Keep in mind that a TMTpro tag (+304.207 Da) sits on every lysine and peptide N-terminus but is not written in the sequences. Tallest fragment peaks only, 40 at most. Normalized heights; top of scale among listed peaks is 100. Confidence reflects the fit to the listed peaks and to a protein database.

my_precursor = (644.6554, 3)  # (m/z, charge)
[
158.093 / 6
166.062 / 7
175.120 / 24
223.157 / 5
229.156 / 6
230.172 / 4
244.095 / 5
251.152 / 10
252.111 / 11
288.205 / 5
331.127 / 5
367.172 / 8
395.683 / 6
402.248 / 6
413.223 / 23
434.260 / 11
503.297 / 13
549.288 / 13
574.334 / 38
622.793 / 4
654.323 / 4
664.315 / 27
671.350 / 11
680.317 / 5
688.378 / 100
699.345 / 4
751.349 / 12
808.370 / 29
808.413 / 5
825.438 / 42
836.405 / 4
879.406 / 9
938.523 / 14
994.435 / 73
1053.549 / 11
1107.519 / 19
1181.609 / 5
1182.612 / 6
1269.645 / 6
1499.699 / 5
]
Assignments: y1-NH3 158.093; y1 175.120; int. LH-CO 223.157; int. GAD 244.095; int. LH 251.152; int. HN 252.111; y2 288.205; int. DSGA 331.127; y3 402.248; y7^2 413.223; b1 434.260; y4 503.297; b2 549.288; y5 574.334; b9^2 622.793; b3 664.315; y6-NH3 671.350; y6 688.378; b4 751.349; b5 808.370; y7-NH3 808.413; y7 825.438; b6 879.406; y8 938.523; b7 994.435; y9 1053.549; b8 1107.519; y11 1181.609; y11 iso1 1182.612
Shortlist:
1) EDDSGADLHNATNLR (99%)
Calculated mass: 1930.9305 Da
Mass error: +7.2 ppm
Intensity explained: 90%
Backbone bonds with an ion: 14 of 14
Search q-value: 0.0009
Measured neutral mass: 1930.944 Da
Stretches of unproven order: none

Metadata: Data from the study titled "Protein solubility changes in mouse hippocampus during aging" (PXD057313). Species of origin: Mus musculus. Recorded for this sample: run type: fraction series; material: hippocampus; fraction: 12. Proteins were subjected to digestion with trypsin. Fragmentation: HCD; instrument: Orbitrap Exploris 480.